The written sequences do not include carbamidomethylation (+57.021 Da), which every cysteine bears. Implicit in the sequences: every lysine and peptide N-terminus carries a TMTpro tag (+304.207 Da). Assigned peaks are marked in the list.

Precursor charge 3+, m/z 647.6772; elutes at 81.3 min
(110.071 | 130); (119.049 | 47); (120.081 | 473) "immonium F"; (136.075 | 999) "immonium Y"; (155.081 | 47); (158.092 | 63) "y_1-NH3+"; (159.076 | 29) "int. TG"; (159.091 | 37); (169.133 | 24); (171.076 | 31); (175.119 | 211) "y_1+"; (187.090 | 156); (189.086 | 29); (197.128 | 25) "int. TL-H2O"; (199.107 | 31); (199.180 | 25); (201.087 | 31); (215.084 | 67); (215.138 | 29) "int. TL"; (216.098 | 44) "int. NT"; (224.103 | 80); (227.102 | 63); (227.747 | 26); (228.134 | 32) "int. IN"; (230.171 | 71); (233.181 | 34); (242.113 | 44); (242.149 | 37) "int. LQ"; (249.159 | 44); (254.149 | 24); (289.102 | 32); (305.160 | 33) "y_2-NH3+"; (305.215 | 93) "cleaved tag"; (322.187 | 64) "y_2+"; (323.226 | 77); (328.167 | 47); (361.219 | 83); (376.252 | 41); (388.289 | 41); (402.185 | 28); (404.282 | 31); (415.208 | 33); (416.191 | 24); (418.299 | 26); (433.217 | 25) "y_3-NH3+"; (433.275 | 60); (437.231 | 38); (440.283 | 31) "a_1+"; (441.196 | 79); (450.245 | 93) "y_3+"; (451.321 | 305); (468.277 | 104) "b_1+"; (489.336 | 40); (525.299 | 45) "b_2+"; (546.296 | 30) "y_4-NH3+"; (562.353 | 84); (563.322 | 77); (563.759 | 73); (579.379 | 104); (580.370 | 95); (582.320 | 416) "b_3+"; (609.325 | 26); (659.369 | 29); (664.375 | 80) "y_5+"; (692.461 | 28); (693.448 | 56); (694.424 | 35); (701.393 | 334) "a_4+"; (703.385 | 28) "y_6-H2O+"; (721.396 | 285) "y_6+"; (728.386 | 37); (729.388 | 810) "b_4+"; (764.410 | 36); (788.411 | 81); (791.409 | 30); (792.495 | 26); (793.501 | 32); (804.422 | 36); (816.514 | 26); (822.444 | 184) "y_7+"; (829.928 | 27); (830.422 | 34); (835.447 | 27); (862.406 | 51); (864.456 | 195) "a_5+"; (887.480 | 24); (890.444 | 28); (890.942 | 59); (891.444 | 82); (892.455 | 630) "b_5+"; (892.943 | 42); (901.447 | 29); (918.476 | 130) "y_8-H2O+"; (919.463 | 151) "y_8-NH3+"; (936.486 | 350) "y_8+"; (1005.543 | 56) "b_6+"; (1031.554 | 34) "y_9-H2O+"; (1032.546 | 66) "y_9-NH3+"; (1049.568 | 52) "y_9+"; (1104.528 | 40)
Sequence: YGGFYINTGTLQFR
Estimated confidence: confident
Chemical formula: C85[13C]7H134N20[15N]2O24 | Monoisotopic mass: 1940.0117 Da | Error: -1.0 ppm | Matched intensity: 65% | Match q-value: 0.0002 | Neutral mass: 1940.010 Da

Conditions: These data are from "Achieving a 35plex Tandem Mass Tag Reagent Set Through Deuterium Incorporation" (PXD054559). The sample analysed here came from Homo sapiens. Experimental condition: material: cells. Enzyme: trypsin. Tandem mass spectra were obtained by HCD.